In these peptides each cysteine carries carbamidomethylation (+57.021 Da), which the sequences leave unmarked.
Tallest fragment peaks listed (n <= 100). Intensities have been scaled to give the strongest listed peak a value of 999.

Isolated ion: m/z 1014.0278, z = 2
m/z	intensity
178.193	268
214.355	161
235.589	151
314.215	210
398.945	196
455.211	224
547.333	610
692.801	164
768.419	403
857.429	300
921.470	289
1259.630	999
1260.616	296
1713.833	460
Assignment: GKKPIEDPANDTVDFPKR (prob. 60%)
Interpreted peaks:
| m/z | ion |
|---|---|
| 1259.630 | y11 |
| 547.333 | y4 |
| 1713.833 | y15 |
| 768.419 | b7 |
| 857.429 | y15++ |
| 921.470 | y16++ |
| 455.211 | int(PIED) |
| 314.215 | b3 |

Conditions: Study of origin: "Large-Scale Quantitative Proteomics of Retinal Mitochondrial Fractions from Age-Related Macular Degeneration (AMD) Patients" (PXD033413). The specimen is from Homo sapiens. The sample: material: retinal pigment epithelium, organelle-enriched fraction; clinical group: no AMD (Minnesota Grading System stage 1). The protease used was trypsin. Which instrument? Orbitrap Fusion Lumos.